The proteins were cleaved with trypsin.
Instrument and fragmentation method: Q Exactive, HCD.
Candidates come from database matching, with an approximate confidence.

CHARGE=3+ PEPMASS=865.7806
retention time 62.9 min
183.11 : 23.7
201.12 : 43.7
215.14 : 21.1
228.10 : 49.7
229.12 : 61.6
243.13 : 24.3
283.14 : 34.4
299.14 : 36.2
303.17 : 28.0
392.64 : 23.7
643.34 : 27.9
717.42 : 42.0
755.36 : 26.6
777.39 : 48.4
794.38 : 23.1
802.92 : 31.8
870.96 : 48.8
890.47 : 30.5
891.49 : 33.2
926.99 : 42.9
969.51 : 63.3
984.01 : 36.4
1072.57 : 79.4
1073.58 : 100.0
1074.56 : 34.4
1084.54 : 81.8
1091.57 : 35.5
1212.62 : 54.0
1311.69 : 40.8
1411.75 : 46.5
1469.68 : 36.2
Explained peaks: 717.42 -> y7, 969.51 -> y9, 1084.54 -> y10, 1212.62 -> y11, 1311.69 -> y12, 926.99 -> y17 2+, 1091.57 -> y20 2+, 229.12 -> b2, 201.12 -> a2
Candidate sequences:
#1 VEGQSELIEAEVVKDHDSLTGLAR | 90%
Mods: none; Calculated monoisotopic mass: 2594.3188 Da; Share of listed intensity explained: 36%; Neutral mass: 2594.320 Da